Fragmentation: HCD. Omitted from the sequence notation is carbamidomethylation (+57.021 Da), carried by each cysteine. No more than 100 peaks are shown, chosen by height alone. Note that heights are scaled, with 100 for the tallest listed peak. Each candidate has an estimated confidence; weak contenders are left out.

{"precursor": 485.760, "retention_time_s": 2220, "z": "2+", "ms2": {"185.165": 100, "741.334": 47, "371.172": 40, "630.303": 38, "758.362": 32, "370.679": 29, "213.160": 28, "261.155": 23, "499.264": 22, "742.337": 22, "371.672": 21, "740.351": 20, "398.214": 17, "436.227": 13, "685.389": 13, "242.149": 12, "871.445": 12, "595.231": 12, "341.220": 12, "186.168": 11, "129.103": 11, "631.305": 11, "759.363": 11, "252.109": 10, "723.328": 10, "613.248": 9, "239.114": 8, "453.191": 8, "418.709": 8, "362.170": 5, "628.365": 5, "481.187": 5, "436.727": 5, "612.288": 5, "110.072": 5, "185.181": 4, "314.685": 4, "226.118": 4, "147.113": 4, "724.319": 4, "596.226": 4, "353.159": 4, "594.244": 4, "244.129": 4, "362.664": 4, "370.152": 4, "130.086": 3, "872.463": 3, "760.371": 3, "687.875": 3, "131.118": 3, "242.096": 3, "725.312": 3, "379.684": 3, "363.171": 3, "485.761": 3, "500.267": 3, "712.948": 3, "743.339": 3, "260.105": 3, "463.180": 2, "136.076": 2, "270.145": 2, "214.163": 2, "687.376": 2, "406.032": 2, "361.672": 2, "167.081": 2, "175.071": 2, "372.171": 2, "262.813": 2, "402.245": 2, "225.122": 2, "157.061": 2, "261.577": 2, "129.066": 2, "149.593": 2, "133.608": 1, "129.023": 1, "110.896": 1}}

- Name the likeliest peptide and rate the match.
  VLQMTHNK (prob. 99%)

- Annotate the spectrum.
  110.072 = H immonium; 129.103 = y(1)-H2O; 130.086 = y(1)-NH3; 147.113 = y(1); 185.165 = a(2); 186.168 = a(2) iso1; 213.160 = b(2); 214.163 = b(2) iso1; 239.114 = TH internal; 242.149 = LQ internal; 244.129 = y(2)-NH3; 252.109 = HN internal; 260.105 = QM internal; 261.155 = y(2); 341.220 = b(3); 353.159 = THN internal; 370.152 = MTH internal; 370.679 = y(6)-H2O^2; 371.172 = y(6)-NH3^2; 371.672 = y(6)-NH3^2 iso1; 372.171 = y(6)-NH3^2 iso2; 379.684 = y(6)^2; 398.214 = y(3); 436.227 = y(7)^2; 436.727 = y(7)^2 iso1; 485.761 = p^2; 499.264 = y(4); 500.267 = y(4) iso1; 612.288 = y(5)-H2O; 630.303 = y(5); 631.305 = y(5) iso1; 740.351 = y(6)-H2O; 741.334 = y(6)-NH3; 742.337 = y(6)-NH3 iso1; 743.339 = y(6)-NH3 iso2; 758.362 = y(6); 759.363 = y(6) iso1; 760.371 = y(6) iso2; 871.445 = y(7)

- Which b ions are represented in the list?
  b2 and b3.